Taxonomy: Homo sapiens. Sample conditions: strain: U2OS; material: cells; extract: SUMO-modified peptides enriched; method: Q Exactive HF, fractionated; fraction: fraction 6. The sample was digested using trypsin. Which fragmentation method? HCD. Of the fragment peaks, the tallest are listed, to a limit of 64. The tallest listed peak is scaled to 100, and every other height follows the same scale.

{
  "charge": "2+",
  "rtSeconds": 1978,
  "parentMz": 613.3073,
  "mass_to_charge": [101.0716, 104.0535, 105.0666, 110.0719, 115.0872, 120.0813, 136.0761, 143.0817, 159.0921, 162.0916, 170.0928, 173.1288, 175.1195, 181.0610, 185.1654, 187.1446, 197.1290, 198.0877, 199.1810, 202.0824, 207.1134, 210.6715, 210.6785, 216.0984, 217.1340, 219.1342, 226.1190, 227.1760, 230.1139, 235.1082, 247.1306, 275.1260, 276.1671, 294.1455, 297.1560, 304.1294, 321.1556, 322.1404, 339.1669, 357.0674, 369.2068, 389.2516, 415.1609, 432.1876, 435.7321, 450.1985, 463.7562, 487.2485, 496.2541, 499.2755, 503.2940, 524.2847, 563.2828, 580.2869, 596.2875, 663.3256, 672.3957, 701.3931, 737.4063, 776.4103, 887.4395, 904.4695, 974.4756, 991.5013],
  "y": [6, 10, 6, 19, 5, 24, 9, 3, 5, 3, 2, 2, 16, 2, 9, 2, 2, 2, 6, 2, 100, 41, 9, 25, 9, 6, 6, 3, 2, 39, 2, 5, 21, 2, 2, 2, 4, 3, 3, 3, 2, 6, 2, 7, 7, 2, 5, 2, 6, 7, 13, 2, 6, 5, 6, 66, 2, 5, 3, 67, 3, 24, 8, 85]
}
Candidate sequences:
1. SFSQLC(cam)NLTR [0.99]
Mods: carbamidomethylation on C6 | Calculated monoisotopic mass: 1224.5921 Da | Bonds covered: 8 of 9 | Protein match: Zinc finger protein 189 (ZNF189, O75820) | Residues: 380-389 | Neutral mass: 1224.600 Da | Residues whose order the peaks leave open: S1-F2
Annotation:
a2	207.1134
y8	991.5013
y6	776.4103
y5	663.3256
b2	235.1082
int(SQ)	216.0984
F immonium	120.0813
y7	904.4695
y2	276.1671
y1	175.1195
y4	503.2940
y8-NH3	974.4756
b4-H2O	432.1876
b5	563.2828
Q immonium	101.0716
y8^2+	496.2541
y3	389.2516
y7-NH3	887.4395
b3	322.1404
b4	450.1985
y8-H2O^2+	487.2485
b3-H2O	304.1294
int(SQ-H2O)	198.0877
a3	294.1455